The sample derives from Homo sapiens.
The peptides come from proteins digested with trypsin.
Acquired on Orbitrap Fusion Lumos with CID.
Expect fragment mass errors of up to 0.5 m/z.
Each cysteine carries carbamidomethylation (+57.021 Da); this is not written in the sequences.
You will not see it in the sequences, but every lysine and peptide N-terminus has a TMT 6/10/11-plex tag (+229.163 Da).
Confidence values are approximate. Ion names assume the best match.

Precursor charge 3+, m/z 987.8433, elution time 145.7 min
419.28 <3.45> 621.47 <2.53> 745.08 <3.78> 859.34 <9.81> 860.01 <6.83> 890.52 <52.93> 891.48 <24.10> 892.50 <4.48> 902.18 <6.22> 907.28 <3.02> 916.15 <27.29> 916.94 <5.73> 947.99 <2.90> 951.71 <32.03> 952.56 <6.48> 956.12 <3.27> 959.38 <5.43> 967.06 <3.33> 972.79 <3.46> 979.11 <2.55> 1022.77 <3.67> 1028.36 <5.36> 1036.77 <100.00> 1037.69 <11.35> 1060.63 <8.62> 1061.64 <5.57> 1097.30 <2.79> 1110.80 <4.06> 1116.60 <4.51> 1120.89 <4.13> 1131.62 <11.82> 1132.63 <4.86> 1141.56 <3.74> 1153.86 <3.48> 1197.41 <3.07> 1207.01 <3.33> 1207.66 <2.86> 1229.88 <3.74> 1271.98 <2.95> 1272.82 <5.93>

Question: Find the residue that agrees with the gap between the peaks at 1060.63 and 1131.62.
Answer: The gap comes to 70.99. The residue that fits is alanine (A), residue mass 71.04.

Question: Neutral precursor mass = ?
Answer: Multiplying (m/z − 1.00728) by 3 gives a neutral mass of 2960.508 Da.

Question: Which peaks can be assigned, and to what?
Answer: y3 = 419.28; y5 = 621.47; y8 = 890.52; y10 = 1060.63; y11 = 1131.62; b8 = 1141.56; b11(2+) = 745.08; b13(2+) = 859.34; b14(2+) = 916.15; b15(2+) = 951.71; b17(2+) = 1036.77; b19(2+) = 1120.89; y8+i = 891.48; y10+i = 1061.64; y11+i = 1132.63

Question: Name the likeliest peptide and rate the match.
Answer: HSQDLAFLSM[Oxidation]LNDIAAVPATAMPFR, 99%

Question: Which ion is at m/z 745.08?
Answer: The signal at m/z 745.08 corresponds to b11(2+), namely the first 11 residues (HSQDLAFLSML), charge 2+.

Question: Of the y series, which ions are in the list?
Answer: y3, y5, y8, y10 and y11.

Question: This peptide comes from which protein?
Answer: Fatty acid synthase (FASN, P49327), residues 444 to 468.